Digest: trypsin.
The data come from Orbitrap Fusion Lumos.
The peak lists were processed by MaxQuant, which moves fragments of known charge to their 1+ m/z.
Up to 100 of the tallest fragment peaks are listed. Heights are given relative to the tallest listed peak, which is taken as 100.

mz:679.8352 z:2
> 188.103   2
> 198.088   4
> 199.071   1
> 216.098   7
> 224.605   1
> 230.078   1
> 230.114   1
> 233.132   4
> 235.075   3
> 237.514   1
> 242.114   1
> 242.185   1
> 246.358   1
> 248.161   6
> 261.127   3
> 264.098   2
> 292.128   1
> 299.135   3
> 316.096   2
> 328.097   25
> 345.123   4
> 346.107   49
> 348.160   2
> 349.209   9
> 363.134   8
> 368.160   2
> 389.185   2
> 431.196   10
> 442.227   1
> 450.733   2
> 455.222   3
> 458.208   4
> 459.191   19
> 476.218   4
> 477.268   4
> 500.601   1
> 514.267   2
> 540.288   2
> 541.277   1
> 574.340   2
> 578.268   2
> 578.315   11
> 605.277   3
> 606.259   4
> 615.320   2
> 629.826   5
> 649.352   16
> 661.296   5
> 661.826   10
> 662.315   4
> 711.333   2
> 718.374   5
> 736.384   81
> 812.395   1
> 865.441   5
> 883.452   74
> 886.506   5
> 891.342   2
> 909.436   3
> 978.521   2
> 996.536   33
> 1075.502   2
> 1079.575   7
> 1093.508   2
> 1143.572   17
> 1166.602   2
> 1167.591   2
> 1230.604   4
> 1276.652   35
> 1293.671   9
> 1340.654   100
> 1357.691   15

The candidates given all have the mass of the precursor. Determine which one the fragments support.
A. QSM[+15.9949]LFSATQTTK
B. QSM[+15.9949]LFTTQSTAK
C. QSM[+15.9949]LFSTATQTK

QSM[+15.9949]LFSATQTTK, listed as A.

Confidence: 0.99
Annotation: 248.16 [y(2)]; 349.21 [y(3)]; 477.27 [y(4)]; 578.32 [y(5)]; 649.35 [y(6)]; 736.38 [y(7)]; 883.45 [y(8)]; 442.23 [y(8)^2]; 996.54 [y(9)]; 1143.57 [y(10)]; 1230.60 [y(11)]; 216.10 [b(2)]; 363.13 [b(3)]; 476.22 [b(4)]; 718.37 [y(7)-H2O]; 865.44 [y(8)-H2O]; 978.52 [y(9)-H2O]; 1079.58 [y(10)-CH4SO]; 1166.60 [y(11)-CH4SO]; 198.09 [b(2)-H2O]; 199.07 [b(2)-NH3]; 299.14 [b(3)-CH4SO]; 345.12 [b(3)-H2O]; 346.11 [b(3)-NH3]; 458.21 [b(4)-H2O]; 459.19 [b(4)-NH3]; 605.28 [b(5)-H2O]; 606.26 [b(5)-NH3]; 1093.51 [b(10)-H2O]; 188.10 [a(2)]; 230.11 [TQ internal]; 233.13 [M[+15.9949]L-CO internal]; 235.08 [SM[+15.9949] internal]; 261.13 [M[+15.9949]L internal]; 348.16 [SM[+15.9949]L internal]